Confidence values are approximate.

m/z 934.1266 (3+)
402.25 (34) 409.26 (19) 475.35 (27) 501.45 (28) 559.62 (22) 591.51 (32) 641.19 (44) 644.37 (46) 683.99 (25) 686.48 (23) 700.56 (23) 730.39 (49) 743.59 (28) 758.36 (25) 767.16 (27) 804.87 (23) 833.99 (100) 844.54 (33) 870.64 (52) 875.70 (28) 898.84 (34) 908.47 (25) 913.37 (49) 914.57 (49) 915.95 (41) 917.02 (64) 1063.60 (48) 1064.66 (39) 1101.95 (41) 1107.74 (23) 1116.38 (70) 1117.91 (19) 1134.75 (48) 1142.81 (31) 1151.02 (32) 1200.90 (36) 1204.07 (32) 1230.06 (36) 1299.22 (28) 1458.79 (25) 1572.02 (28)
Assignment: DATNVGDEGGFAPNILENNEALE[+57.0215]LLK
Reliability: unlikely
Competing matches: DATNVGDEGGFAPNILENNE[+57.0215]ALELLK [unlikely]; DATNVGDEGGFAPNILE[+57.0215]NNEALELLK [unlikely]
Annotated peaks (first sequence):
y4: 559.62
y6: 743.59
y10: 1230.06
y14++: 833.99
y21++: 1151.02
b4: 402.25
b5: 501.45
b11: 1063.60
b12: 1134.75
b15: 1458.79
b16: 1572.02

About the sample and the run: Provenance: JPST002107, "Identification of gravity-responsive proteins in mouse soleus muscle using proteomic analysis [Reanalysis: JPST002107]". Organism: Mus musculus. Experimental condition: strain: C57BL/6J; material: soleus muscle; treatment: spaceflight. The peptides result from digestion with trypsin. Note that the instrument was LTQ Orbitrap Elite. Fragments were measured at unit resolution, so match them within 0.5 m/z.